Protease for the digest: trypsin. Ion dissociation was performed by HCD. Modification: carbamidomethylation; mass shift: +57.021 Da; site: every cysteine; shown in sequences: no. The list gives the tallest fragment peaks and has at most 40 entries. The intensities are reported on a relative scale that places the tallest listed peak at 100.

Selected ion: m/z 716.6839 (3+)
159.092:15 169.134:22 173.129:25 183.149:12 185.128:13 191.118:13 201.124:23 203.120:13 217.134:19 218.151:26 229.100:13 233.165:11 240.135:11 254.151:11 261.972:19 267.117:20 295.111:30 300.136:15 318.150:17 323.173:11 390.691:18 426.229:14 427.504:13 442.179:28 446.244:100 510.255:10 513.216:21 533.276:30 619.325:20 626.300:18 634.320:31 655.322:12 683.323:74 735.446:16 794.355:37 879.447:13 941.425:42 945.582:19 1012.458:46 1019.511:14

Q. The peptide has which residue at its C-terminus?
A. The residue is lysine (K).

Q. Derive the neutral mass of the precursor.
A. The calculation (m/z − 1.00728) × 3 returns 2147.030 Da.

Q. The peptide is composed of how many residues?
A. 20 residues.

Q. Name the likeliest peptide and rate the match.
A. M(ox)FFALGPVASVAFCTSPMAK
Reliability: near certain
Next best: none in contention

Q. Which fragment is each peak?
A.
mz,ion
185.128,internal AL
201.124,y2-NH3
218.151,y2
229.100,internal PM
254.151,internal GPV
267.117,a2
295.111,b2
300.136,internal PMA
442.179,b3
446.244,y4
513.216,b4
533.276,y5
619.325,b6-CH4SO
626.300,b5
634.320,y6
683.323,b6
794.355,y7
879.447,b8
941.425,y8
1012.458,y9
1019.511,b10-H2O